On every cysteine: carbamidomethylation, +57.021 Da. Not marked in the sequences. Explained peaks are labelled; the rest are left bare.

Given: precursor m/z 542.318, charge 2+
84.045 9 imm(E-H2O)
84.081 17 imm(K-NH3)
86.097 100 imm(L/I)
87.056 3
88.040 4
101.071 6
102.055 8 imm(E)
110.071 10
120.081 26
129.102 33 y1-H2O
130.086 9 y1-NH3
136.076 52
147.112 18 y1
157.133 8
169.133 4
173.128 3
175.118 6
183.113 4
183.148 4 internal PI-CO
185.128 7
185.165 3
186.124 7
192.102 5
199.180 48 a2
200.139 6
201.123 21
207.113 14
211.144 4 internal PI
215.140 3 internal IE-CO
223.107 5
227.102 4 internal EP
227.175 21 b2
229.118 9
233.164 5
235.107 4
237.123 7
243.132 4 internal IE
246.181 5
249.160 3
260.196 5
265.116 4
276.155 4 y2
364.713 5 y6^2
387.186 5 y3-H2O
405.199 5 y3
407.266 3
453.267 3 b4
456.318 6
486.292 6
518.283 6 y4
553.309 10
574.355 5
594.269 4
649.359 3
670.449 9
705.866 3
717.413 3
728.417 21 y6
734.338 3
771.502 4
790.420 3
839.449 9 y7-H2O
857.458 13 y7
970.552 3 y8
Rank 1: IIEPIIEEK
ID confidence: secure, 99%
PTMs: none; Formula: C50H86N10O16; Intensity explained: 54%; Bonds covered: 8 of 8; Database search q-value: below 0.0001; Measured neutral mass: 1082.621 Da

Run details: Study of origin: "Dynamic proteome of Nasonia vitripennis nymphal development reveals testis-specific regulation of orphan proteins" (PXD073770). The material is from Nasonia vitripennis. The proteins were cleaved with trypsin. Measurements were performed with Q Exactive HF as the instrument.